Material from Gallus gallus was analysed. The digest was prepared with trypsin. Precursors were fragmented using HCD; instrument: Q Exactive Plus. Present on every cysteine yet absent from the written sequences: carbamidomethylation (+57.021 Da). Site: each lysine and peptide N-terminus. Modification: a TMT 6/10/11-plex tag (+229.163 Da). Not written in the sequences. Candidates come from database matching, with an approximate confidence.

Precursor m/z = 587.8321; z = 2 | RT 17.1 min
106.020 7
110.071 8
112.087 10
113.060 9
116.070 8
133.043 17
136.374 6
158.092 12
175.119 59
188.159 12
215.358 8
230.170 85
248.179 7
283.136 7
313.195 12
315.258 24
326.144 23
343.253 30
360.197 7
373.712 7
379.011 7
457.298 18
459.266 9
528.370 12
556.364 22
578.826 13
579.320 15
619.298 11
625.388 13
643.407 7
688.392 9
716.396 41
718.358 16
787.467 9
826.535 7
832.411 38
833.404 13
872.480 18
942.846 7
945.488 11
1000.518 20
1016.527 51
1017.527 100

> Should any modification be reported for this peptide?
No, nothing to report.

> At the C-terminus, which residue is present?
Arginine, R.

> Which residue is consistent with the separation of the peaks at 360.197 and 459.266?
The distance between the peaks is 99.069, which fits the residue mass of valine (V), 99.068.

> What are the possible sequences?
INVCVGQR (confidence 0.99)

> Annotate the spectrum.
Imm-R-17 112.087
Imm-C(cam) 133.043
y1-17 158.092
y1 175.119
intact tag 230.170
a1 315.258
b1 343.253
y3 360.197
b2 457.298
y4 459.266
a3 528.370
b3 556.364
p-18^2 578.826
p-17^2 579.320
y5 619.298
b4 716.396
y6 718.358
y7 832.411
b6 872.480